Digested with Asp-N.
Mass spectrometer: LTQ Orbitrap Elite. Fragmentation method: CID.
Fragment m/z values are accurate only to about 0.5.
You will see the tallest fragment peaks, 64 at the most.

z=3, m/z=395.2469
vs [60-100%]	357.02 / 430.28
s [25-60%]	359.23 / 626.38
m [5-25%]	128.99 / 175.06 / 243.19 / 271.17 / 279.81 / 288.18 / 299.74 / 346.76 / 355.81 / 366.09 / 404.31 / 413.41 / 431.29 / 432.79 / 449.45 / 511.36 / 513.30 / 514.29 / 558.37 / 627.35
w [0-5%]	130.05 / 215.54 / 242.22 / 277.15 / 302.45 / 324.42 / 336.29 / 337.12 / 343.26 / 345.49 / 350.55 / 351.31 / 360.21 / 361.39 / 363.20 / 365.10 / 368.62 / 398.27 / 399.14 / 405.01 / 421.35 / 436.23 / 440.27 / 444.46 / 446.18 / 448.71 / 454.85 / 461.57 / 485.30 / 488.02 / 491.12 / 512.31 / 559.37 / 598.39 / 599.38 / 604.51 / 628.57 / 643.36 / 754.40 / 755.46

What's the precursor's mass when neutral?
The value is 1182.719 Da, the product of (m/z − 1.00728) and 3.

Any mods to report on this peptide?
None to report.

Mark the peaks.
{"430.28": "y4", "357.02": "y10^3", "626.38": "b6", "359.23": "y3", "431.29": "y4 13C", "513.30": "b5", "413.41": "b8^2", "558.37": "y5", "627.35": "b6 13C", "279.81": "y5^2", "271.17": "y2-17 or y5-17^2", "288.18": "y2", "514.29": "b5 13C", "175.06": "y1", "360.21": "y3 13C", "559.37": "y5 13C", "754.40": "b7", "755.46": "b7 13C"}

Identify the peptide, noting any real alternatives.
DARGLLKAAIR
Match probability: 99%
Alternative assignments: none close

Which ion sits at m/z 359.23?
The signal at m/z 359.23 is annotated y3: the last 3 residues (AIR), charge 1+.

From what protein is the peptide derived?
Pyruvate dehydrogenase E1 component subunit beta, mitochondrial (pdb1, Q09171), residues 187 to 197.

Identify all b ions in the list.
b5, b6, b7 and b8.

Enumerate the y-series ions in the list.
y1, y2, y3, y4, y5 and y10.